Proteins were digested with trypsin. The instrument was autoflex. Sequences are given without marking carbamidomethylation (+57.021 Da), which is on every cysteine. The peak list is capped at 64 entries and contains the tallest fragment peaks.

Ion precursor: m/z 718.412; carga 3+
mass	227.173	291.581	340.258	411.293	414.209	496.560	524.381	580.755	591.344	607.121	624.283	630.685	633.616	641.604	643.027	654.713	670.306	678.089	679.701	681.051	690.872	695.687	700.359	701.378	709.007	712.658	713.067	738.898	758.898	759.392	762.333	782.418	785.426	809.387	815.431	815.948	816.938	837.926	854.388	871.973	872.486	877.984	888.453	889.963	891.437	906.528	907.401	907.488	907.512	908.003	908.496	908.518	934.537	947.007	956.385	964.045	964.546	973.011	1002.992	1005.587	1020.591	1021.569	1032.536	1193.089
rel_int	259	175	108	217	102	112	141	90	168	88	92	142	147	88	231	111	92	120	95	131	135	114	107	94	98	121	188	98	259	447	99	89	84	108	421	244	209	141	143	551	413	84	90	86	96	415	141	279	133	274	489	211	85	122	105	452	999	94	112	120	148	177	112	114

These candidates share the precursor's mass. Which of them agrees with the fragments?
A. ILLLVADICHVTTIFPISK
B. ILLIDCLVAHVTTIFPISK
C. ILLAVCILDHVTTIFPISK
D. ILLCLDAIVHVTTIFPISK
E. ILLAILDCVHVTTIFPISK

Select E (ILLAILDCVHVTTIFPISK).

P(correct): 0.99
Fragment assignments: 591.344 [y_5+] | 906.528 [y_8+] | 1005.587 [y_9+] | 701.378 [y_12++] | 758.898 [y_13++] | 815.431 [y_14++] | 871.973 [y_15++] | 907.488 [y_16++] | 964.045 [y_17++] | 643.027 [y_17+++] | 1020.591 [y_18++] | 227.173 [b_2+] | 340.258 [b_3+] | 411.293 [b_4+] | 524.381 [b_5+] | 964.546 [y_17++ isotope]